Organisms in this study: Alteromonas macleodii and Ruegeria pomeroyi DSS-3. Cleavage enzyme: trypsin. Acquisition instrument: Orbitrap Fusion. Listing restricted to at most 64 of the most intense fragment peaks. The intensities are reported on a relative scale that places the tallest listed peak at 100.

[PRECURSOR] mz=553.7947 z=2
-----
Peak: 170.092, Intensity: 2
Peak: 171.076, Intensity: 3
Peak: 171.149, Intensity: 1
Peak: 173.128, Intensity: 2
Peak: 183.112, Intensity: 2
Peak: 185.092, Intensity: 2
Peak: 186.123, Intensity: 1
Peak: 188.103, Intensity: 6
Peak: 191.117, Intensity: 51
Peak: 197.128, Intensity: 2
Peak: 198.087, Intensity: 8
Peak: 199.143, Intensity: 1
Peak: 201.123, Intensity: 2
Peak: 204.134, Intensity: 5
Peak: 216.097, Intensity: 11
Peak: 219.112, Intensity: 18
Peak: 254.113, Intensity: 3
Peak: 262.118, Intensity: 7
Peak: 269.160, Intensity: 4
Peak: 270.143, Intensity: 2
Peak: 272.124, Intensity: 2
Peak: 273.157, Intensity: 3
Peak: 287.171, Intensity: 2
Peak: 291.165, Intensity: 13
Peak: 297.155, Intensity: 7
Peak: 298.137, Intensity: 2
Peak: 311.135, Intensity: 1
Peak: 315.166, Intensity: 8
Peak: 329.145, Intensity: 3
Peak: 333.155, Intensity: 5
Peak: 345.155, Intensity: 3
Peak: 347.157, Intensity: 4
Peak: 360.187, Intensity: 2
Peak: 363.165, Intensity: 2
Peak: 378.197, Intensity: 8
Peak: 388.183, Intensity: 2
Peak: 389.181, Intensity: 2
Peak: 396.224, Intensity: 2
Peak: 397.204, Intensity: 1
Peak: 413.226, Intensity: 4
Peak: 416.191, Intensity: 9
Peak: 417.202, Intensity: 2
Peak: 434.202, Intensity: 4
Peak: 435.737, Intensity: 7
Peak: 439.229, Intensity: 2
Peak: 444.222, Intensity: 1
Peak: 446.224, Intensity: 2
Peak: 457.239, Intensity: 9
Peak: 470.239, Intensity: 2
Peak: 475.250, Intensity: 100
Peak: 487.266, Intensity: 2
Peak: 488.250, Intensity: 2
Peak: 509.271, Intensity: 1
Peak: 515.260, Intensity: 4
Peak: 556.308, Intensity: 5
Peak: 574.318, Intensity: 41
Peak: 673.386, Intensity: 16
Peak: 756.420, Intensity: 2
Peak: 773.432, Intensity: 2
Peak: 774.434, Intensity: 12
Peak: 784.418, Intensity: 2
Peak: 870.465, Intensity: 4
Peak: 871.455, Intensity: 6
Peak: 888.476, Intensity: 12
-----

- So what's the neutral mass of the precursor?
  M = (m/z − 1.00728) × 2 = 1105.575 Da.

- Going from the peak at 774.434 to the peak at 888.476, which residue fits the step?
  The observed gap, 114.042, agrees with the residue mass of asparagine (N), 114.043.

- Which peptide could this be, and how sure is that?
  AFNTVVPSSGK [99%]

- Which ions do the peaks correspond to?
  204.134 y2 +GK | 291.165 y3 +S | 378.197 y4 +S | 475.250 y5 +P | 574.318 y6 +V | 673.386 y7 +V | 774.434 y8 +T | 888.476 y9 +N | 219.112 b2 +AF | 333.155 b3 +N | 434.202 b4 +T | 186.123 y2-H2O | 273.157 y3-H2O | 360.187 y4-H2O | 457.239 y5-H2O | 556.308 y6-H2O | 756.420 y8-H2O | 870.465 y9-H2O | 871.455 y9-NH3 | 435.737 y9-H2O 2+ | 509.271 y10-H2O 2+ | 416.191 b4-H2O | 515.260 b5-H2O | 191.117 a2 | 171.149 int(VV-CO) | 173.128 int(TV-CO) | 183.112 int(TV-H2O) | 185.092 int(PS) | 188.103 int(NT-CO) | 197.128 int(VP) | 198.087 int(NT-H2O) | 199.143 int(VV) | 201.123 int(TV) | 216.097 int(NT) | 254.113 int(PSS-H2O) | 262.118 int(FN) | 272.124 int(PSS) | 297.155 int(NTV-H2O) | 315.166 int(NTV) | 329.145 int(PSSG) | 345.155 int(FNT-H2O) | 363.165 int(FNT)

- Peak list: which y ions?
  y2, y3, y4, y5, y6, y7, y8 and y9.

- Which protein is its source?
  Transcription termination factor Rho (rho, Q5LLM8, Ruegeria pomeroyi), residues 278 to 288.